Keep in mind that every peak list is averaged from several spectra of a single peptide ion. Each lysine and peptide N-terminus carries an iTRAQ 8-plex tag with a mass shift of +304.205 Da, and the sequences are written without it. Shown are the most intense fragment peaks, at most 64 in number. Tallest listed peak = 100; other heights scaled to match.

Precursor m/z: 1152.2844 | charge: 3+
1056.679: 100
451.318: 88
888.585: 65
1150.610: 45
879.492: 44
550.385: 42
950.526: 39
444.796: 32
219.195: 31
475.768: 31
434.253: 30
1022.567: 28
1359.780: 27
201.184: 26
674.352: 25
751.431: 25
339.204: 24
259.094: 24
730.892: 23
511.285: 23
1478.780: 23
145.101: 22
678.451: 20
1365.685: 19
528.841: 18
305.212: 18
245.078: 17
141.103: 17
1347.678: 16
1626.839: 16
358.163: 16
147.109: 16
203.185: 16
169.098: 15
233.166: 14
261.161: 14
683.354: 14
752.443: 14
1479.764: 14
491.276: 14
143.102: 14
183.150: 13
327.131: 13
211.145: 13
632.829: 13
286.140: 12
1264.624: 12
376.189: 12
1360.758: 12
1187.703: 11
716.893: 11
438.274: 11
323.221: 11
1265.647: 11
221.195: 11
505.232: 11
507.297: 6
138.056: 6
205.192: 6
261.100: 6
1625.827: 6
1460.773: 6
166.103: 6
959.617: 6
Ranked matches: {"EGLFQAAEGGTLFLDEIGDMPAPLQVK": "99%"}
Molecular formula: C142[13C]14H248N36[15N]2O47S; Share of listed intensity explained: 70%; Source protein: Transcriptional regulatory protein GlrR (glrR, P0AFU4); Position in protein: 221-247; Protein's organism: Escherichia coli; Residues the ladder does not order: L3-F4, A7-E8, L14-I17, G18-D19, P23-L24
Fragment assignments:
y1 +K 451.318
y2 +V 550.385
y3 +Q 678.451
y5 +PL 888.585
y5++ 444.796
y6 +A 959.617
y7 +P 1056.679
y7++ 528.841
y8 +M 1187.703
y10 +GD 1359.780
b1 +E 434.253
b2 +G 491.276
b4 +LF 751.431
b5 +Q 879.492
b6 +A 950.526
b8 +AE 1150.610
b10 +GG 1264.624
b11 +T 1365.685
b12 +L 1478.780
b13 +F 1625.827
b11-H2O 1347.678
b12-H2O 1460.773
int. PA-CO 141.103
int. PA 169.098
int. PL-CO 183.150
int. PL 211.145
int. LF-CO 233.166
int. DE 245.078
int. LF 261.161
int. IGD 286.140
int. PLQ 339.204
int. LDE 358.163
int. FLD 376.189
int. PLQV 438.274
int. FLDE 505.232
int. PAPLQ 507.297
intact tag 305.212
b4 13C 752.443
b10 13C 1265.647
b12 13C 1479.764

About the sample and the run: The biological source of the sample is Escherichia coli. The experiment used HCD for fragmentation.